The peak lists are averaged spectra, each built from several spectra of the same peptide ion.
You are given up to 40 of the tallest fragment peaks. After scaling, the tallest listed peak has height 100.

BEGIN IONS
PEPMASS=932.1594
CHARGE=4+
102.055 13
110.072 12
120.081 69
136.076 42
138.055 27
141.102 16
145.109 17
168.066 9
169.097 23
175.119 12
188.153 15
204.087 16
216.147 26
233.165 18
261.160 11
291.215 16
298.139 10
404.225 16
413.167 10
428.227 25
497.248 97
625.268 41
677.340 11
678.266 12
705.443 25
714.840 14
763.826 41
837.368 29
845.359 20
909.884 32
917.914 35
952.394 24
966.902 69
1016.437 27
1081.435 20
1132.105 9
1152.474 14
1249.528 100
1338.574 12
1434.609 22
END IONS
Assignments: 175.119 = y1 +R, 404.225 = y4 +SAA, 677.340 = y6 +SW, 837.368 = y7 +C[Carbamidomethyl], 952.394 = y8 +D, 1081.435 = y9 +E, 1152.474 = y10 +A, 1249.528 = y11 +P, 625.268 = y11^2, 1434.609 = y13 +GQ, 216.147 = b1 +[iTRAQ4plex]-A, 428.227 = b3 +PD, 763.826 = b12^2, 845.359 = b13^2 +Y, 909.884 = b14^2 +E, 966.902 = b15^2 +N, 1016.437 = b16^2 +V, 1338.574 = y23-H2O^2, 497.248 = b4-H3PO4, 714.840 = b12-H3PO4^2, 917.914 = b15-H3PO4^2, 188.153 = a1, 141.102 = internal PA-CO, 169.097 = internal PA, 233.165 = internal FI-CO, 261.160 = internal FI, 298.139 = internal PAE, 413.167 = internal PAED, 102.055 = Imm-E, 120.081 = Imm-F, 136.076 = Imm-Y, 145.109 = tag ion
Peptide: [iTRAQ4plex]-APDS[Phospho]PPSRFTMDYENVFIGQPAEDC[Carbamidomethyl]SWSAAR (prob. 0.95)
PTMs: an iTRAQ 4-plex tag on the N-terminus, phosphorylation on S4 and carbamidomethylation on C25
Elemental formula: C156[13C]3H234N42[15N]O55PS2
Calculated mass: 3724.6085 Da
Intensity explained: 88%
Bonds covered: 16 of 30

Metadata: Organism(s): Mus musculus. Fragmentation = HCD.